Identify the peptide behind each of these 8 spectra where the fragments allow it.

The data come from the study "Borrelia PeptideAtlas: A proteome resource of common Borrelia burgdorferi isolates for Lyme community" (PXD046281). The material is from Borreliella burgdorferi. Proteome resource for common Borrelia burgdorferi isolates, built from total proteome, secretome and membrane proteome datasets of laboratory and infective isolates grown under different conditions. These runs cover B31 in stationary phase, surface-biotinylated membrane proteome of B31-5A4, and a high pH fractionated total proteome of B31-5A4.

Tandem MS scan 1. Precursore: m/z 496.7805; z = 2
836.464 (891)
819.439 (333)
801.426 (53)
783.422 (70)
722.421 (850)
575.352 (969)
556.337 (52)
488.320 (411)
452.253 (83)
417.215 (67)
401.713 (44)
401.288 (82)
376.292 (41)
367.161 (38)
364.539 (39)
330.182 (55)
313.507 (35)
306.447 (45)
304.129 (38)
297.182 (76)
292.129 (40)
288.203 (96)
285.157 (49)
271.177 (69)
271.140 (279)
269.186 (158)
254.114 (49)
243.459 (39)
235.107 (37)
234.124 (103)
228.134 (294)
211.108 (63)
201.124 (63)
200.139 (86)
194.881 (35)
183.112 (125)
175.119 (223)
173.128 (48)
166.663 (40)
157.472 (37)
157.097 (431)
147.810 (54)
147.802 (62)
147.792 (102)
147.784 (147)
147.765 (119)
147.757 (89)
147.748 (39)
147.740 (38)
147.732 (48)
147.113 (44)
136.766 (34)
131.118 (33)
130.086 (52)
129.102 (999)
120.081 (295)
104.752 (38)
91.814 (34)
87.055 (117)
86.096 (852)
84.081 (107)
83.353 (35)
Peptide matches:
1. (ac)-LNFSSLLR via the M+1 peak 90%
Interpreted peaks: y5 (575.352), y7 (836.464), L/I immonium (86.096), y6 (722.421), y4 (488.320), y7-NH3 (819.439), F immonium (120.081), y1 (175.119), internal-SL-H2O (183.112), N immonium (87.055), y2 (288.203), y3 (401.288), y2-NH3 (271.177), b3 (417.215), internal-SL (201.124), internal-SL-CO (173.128), internal-FS (235.107)

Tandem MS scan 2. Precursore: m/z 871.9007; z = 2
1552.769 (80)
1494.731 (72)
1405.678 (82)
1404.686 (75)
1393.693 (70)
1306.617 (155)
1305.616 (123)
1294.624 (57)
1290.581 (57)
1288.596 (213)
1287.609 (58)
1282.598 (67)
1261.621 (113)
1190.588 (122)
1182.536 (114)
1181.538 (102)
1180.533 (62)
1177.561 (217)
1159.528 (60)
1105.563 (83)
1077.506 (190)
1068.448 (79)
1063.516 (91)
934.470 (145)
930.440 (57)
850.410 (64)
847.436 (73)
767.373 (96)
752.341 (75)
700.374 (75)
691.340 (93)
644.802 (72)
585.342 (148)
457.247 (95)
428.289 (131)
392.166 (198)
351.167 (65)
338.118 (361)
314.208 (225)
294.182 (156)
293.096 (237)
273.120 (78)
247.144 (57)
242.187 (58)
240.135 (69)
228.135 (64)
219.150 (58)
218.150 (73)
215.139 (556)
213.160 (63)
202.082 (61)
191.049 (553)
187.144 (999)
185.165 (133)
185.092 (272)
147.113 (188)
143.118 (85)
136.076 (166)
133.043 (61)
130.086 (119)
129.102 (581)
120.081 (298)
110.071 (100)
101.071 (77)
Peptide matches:
1. (ac)-M(ox)FVQNESFDKYFK via the M+2 peak 99%
Interpreted peaks: y1-H2O (129.102), F immonium (120.081), y9 (1177.561), y10-NH3 (1288.596), y1 (147.113), Y immonium (136.076), y2 (294.182), y10 isotope (1306.617), y4 (585.342), y7 (934.470), y10 (1305.616), y1-NH3 (130.086), y12-H2O^2+ (767.373), y3 (457.247), y8 (1063.516), y11 isotope (1405.678), b2-CH4SO (273.120), Q immonium (101.071), y5 (700.374), y11 (1404.686), y6 (847.436), y10-NH3^2+ (644.802), y10-H2O (1287.609)

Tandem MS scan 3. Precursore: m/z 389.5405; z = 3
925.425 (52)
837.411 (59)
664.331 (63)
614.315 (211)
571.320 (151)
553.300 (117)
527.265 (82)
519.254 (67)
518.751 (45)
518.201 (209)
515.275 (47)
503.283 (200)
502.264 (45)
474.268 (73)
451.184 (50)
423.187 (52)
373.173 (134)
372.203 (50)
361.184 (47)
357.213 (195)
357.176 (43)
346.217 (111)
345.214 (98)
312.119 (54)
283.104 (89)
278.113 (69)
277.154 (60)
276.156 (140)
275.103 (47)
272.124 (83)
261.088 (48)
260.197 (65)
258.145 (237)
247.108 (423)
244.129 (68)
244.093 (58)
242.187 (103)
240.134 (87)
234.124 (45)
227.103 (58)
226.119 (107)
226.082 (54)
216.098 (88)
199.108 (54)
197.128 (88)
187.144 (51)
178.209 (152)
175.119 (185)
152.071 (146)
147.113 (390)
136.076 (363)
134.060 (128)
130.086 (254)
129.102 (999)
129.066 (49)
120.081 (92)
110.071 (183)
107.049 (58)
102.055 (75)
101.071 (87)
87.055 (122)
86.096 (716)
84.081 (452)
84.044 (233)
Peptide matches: unknown

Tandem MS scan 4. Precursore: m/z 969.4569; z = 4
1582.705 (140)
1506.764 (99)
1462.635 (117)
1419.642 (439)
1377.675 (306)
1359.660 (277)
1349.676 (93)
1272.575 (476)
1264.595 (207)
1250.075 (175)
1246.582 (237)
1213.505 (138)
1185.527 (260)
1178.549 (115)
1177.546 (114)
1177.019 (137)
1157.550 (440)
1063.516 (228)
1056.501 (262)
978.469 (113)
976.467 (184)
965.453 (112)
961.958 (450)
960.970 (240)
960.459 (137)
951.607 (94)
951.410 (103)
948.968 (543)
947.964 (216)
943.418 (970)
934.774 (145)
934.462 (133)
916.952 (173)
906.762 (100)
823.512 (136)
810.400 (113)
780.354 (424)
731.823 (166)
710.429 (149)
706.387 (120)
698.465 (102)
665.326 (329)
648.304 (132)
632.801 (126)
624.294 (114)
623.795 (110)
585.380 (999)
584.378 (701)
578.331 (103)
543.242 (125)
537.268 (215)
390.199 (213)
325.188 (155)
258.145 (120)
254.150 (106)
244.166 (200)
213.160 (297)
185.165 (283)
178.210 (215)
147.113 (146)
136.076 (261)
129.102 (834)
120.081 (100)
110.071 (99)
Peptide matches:
1. VLLDHQNNENSIKPDDSKSGTYFDTIYN(deam)QFNEK 98%
Interpreted peaks: y7 (943.418), y1-H2O (129.102), y10 (1272.575), y9 (1157.550), y11 (1419.642), y6 (780.354), y5 (665.326), b12 (1377.675), b2 (213.160), a2 (185.165), y8 (1056.501), Y immonium (136.076), y20^2+ (1185.527), b17^2+ isotope (960.970), b11-H2O (1246.582), b9 (1063.516), y4 (537.268), y3 (390.199), b11 (1264.595), b16^2+ (916.952), y1 (147.113), y12 (1582.705), b17^2+ (960.459), y20-NH3^2+ (1177.019), y5-NH3 (648.304), b11^2+ (632.801), internal-PDDSK (543.242), b6 (706.387), y2-H2O (258.145), b11-NH3^2+ (624.294), b11-H2O^2+ (623.795), b5 (578.331), F immonium (120.081), b24^3+ (906.762), H immonium (110.071), a12 (1349.676)

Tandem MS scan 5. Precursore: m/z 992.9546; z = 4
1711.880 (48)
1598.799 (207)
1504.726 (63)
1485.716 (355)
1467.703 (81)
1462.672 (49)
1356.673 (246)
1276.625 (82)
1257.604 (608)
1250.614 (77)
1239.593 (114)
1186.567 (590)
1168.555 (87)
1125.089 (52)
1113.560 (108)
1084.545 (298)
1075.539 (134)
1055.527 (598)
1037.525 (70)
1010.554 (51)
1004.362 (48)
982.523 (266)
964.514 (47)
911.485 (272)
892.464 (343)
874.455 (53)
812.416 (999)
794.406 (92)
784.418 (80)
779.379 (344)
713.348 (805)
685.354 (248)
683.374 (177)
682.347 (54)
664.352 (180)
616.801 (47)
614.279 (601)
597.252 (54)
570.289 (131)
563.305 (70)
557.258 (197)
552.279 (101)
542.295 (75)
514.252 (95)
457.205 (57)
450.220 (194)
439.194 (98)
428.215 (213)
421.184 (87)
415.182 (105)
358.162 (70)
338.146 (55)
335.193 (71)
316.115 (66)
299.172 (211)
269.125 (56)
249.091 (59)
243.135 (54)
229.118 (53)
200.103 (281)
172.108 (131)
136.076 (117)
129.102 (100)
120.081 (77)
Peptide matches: unassigned

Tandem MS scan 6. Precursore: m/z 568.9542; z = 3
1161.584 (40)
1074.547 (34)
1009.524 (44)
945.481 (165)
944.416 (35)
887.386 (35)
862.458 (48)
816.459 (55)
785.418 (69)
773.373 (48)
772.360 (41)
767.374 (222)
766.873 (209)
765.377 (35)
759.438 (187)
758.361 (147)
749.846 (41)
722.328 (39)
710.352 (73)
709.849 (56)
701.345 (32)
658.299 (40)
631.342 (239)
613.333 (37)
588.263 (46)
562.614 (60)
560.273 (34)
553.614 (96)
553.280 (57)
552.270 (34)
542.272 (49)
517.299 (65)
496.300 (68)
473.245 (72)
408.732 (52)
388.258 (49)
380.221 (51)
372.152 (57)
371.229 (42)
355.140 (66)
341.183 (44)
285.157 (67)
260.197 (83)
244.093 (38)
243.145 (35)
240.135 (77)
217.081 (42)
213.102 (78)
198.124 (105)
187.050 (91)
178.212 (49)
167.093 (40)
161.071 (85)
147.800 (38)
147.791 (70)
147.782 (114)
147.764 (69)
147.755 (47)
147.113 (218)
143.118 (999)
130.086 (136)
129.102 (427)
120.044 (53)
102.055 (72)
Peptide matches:
1. (ac)-LN(deam)KSEEW(ox)KNEQIK 95%
Interpreted peaks: y1-H2O (129.102), y5 (631.342), y12-NH3^2+ isotope (767.374), y1 (147.113), y12-NH3^2+ (766.873), y6 (759.438), y1-NH3 (130.086), y2 (260.197), E immonium (102.055), y4 (517.299), internal-NEQ (372.152), y6^2+ (380.221), y3 (388.258), a3 (371.229), y5-H2O (613.333)

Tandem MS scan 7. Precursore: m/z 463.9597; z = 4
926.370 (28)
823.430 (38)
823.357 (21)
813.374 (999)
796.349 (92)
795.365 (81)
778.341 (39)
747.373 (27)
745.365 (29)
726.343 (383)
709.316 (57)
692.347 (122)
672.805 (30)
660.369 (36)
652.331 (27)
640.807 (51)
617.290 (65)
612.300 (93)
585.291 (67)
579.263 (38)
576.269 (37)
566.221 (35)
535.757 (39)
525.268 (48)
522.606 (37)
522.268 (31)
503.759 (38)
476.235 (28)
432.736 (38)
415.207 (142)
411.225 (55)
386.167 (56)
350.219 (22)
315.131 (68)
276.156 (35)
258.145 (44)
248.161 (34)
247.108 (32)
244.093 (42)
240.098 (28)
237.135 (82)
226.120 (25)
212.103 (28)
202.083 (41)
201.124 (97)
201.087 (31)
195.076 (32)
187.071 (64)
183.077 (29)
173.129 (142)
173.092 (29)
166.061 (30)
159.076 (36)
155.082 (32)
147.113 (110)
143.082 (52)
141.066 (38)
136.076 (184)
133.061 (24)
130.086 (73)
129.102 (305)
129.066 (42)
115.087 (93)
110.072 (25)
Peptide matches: no peptide assigned

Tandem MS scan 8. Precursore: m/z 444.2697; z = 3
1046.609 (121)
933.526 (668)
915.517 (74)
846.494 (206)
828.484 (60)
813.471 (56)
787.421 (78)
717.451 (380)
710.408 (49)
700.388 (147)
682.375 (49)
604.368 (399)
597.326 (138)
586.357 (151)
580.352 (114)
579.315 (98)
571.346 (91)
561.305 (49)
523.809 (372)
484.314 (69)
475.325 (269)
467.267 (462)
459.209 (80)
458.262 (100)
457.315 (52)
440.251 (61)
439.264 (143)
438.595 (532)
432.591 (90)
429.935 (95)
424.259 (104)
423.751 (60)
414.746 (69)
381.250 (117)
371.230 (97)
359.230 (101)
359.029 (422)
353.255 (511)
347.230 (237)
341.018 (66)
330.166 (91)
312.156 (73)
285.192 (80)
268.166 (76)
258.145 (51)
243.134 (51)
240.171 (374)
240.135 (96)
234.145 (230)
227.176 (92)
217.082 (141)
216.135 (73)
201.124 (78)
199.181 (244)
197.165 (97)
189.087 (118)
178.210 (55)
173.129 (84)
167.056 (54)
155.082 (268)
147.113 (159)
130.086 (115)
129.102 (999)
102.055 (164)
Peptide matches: not identified